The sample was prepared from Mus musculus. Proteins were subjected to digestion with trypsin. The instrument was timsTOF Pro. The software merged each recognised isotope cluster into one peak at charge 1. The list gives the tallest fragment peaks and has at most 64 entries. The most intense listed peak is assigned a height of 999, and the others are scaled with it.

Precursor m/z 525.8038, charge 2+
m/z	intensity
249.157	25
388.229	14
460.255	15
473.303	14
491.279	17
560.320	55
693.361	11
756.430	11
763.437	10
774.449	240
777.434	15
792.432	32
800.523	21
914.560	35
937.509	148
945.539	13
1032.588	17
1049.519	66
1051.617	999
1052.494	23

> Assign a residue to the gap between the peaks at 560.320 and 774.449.
The two peaks differ by 214.129; this matches lysine (K) with hydroxyisobutyrylation, residue mass 214.132.

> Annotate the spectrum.
y4 560.32, y5 774.45, y6 937.51, b3 491.28, a2 249.16

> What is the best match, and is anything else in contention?
IYK[hydroxyisobutyryl]YIHK
Probability: 90%

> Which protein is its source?
Methylsterol monooxygenase 1 (Msmo1, Q9CRA4), residues 165 to 171.

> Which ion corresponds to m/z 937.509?
For m/z 937.509, the assignment is y6: the last 6 residues (YKYIHK), charge 1+.

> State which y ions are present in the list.
y4, y5 and y6.